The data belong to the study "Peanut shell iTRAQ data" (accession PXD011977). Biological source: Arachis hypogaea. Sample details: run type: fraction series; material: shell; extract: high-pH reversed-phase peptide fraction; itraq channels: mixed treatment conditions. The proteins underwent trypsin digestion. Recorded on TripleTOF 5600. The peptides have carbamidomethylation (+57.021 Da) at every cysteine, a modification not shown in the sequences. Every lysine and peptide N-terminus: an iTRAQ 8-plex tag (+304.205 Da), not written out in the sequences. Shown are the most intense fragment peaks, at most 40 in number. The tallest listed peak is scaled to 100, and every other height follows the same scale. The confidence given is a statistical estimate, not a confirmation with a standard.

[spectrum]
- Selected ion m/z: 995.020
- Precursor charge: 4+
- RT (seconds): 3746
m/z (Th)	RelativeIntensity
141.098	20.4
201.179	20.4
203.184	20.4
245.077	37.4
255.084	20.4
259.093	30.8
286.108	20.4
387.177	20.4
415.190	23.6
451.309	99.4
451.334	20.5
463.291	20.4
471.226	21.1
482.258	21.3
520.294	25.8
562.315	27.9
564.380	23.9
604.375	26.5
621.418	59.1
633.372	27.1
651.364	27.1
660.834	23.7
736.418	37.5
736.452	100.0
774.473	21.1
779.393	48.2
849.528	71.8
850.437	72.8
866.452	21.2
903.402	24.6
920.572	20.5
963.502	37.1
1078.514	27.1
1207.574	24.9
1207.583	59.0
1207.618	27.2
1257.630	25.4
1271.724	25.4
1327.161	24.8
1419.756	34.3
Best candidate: SAGMQAIDEIVPTLLHALEDDETSDTALDGLK (prob. 90%)
Modifications: only the fixed ones
Intensity explained: 53%
Bond coverage: 13 of 31
Precursor neutral mass: 3976.051 Da
Stretches of unproven order: S1-A2, M4-Q5, D8-E9, I10-V11, P12-E22, T23-T26, G30-L31
Peak annotations:
  245.08 internal DE
  451.31 y_1
  463.29 b_2
  520.29 b_3
  621.42 y_3
  736.45 y_4
  779.39 b_5
  849.53 y_5
  850.44 b_6
  920.57 y_6
  963.50 b_7
  1207.58 b_9
  1327.16 b_22^2
  1419.76 b_11